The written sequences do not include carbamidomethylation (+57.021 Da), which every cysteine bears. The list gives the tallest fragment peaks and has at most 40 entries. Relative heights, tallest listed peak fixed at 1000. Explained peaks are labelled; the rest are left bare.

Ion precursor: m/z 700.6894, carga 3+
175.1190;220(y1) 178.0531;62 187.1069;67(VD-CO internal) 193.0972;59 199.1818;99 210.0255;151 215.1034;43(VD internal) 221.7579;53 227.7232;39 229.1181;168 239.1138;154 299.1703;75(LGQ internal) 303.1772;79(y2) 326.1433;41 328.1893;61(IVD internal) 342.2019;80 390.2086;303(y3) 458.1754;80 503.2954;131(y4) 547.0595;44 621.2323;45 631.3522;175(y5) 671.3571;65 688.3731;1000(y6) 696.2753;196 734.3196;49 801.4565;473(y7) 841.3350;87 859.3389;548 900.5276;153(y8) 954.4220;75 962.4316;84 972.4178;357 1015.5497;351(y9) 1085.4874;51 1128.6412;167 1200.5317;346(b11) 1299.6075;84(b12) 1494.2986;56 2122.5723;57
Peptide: HVPGM[+15.9949]GDYIVDVLGQLSQR (medium, 65%); or HVPGM[+15.9949]GDYVIDVLGQLSQR (very low, 30%)
Neutral mass: 2099.046 Da

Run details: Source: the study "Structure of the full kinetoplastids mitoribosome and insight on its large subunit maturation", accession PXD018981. Species in the dataset: Leishmania tarentolae and Trypanosoma cruzi cruzi. Instrument = Q Exactive.